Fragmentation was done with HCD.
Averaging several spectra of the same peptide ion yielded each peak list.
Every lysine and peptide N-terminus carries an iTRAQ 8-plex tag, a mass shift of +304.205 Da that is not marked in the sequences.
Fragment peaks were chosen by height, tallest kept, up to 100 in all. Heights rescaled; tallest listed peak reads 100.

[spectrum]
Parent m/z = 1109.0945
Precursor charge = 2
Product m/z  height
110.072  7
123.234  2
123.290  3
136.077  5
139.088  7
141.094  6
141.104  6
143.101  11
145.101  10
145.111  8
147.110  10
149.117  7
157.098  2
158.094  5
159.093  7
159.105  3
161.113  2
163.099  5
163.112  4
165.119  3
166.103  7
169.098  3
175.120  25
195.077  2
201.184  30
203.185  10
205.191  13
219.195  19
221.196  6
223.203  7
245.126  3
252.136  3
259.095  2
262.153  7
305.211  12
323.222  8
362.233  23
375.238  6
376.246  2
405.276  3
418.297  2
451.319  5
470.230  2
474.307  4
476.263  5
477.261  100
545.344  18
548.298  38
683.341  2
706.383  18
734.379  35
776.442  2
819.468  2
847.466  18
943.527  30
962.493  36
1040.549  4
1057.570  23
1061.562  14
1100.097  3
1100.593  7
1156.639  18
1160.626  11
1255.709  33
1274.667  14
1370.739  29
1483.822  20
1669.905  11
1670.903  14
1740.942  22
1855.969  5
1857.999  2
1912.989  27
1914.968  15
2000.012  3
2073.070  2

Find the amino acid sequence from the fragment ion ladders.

The precursor ion (m/z 1109.0945, charge 2+) has a neutral mass of 2216.174 Da.

y series read C-terminus first; origin at water plus a proton (19.018):
y1 175.120: +156.102 = R
y2 262.153: +87.033 = S
y3 375.238: +113.085 = L/I
y4 474.307: +99.069 = V
y5 545.344: +71.037 = A
y 943.527: +398.183 = an unassigned stretch
y 1057.570: +114.043 = N
y 1156.639: +99.069 = V
y 1255.709: +99.070 = V
y 1370.739: +115.030 = D
y 1483.822: +113.083 = L/I
y 1669.905: +186.083 = W
y 1740.942: +71.037 = A
y 1855.969: +115.027 = D
Last y ion to whole peptide (MH+): 361.21 = G with the terminal +304.21

b-ion series, N-terminus onward, starting at 1.007 (a proton):
b1 362.233: +361.226 = G with the terminal +304.21
b2 477.261: +115.028 = D
b3 548.298: +71.037 = A
b4 734.379: +186.081 = W
b5 847.466: +113.087 = L/I
b6 962.493: +115.027 = D
b7 1061.562: +99.069 = V
b8 1160.626: +99.064 = V
b9 1274.667: +114.041 = N

These steps get as far as GDAWLDVVN[gap 398.183]AVLSR, leaving the gaps open. L = Leu or Ile.

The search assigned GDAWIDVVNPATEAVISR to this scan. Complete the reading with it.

Gap 398.183 -> PATE (398.180)
The peptide's calculated mass is 2216.174 Da.

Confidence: almost certain
Identified fragments:
- 141.104: internal PA-CO
- 158.094: y1-NH3
- 159.093: imm(W)
- 169.098: internal PA
- 175.120: y1
- 245.126: y2-NH3
- 262.153: y2
- 305.211: cleaved tag
- 362.233: b1
- 375.238: y3
- 376.246: y3 iso1
- 470.230: internal PATEA
- 474.307: y4
- 477.261: b2
- 545.344: y5
- 548.298: b3
- 706.383: a4
- 734.379: b4
- 819.468: a5
- 847.466: b5
- 943.527: y9
- 962.493: b6
- 1040.549: y10-NH3
- 1057.570: y10
- 1061.562: b7
- 1100.097: prec-H2O(2+)
- 1100.593: prec-NH3(2+)
- 1156.639: y11
- 1160.626: b8
- 1255.709: y12
- 1274.667: b9
- 1370.739: y13
- 1483.822: y14
- 1669.905: y15
- 1670.903: y15 iso1
- 1740.942: y16
- 1855.969: y17